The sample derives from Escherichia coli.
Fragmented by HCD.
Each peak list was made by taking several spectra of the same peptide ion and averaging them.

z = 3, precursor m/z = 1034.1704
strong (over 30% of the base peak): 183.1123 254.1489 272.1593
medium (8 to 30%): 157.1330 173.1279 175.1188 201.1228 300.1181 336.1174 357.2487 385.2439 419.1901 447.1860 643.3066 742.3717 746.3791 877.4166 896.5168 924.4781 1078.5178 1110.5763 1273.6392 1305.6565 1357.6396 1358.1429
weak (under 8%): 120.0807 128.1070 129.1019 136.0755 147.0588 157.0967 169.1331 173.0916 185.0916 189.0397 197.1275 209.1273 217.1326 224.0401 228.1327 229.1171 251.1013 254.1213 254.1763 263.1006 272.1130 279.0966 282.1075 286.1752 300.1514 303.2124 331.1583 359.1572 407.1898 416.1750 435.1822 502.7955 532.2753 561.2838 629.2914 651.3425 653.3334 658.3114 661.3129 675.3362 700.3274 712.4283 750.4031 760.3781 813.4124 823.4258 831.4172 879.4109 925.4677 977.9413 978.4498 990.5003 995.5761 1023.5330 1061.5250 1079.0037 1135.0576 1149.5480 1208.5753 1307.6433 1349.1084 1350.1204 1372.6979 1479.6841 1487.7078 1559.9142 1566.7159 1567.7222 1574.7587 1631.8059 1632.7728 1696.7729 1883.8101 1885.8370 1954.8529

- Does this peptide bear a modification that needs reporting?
  Yes; oxidation on S16 and carbamidomethylation on C17.

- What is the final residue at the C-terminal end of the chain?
  R (arginine).

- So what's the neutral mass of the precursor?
  In daltons, 3099.489, from (m/z − 1.00728) × 3.

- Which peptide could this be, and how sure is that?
  VTAIPSDFITVASTES(+15.99)C(+57.02)PFAIMANEEKR [0.99]

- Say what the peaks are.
  175.1188 y1, 303.2124 y2, 675.3362 y5, 746.3791 y6, 877.4166 y7, 990.5003 y8, 1061.5250 y9, 1305.6565 y11, 653.3334 y11^2+, 1885.8370 y16, 1079.0037 y19^2+, 201.1228 b2, 272.1593 b3, 385.2439 b4, 831.4172 b8, 658.3114 y5-NH3, 1350.1204 y24-NH3^2+, 183.1123 b2-H2O, 254.1489 b3-H2O, 813.4124 b8-H2O, 173.1279 a2, 357.2487 a4, 157.0967 internal-PS-CO, 173.0916 internal-TA, 185.0916 internal-PS, 263.1006 internal-DF, 282.1075 internal-PSD-H2O, 286.1752 internal-TAI, 300.1181 internal-PSD, 447.1860 internal-PSDF, 661.3129 internal-PSDFIT, 120.0807 Imm-F

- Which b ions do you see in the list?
  b2, b3, b4 and b8.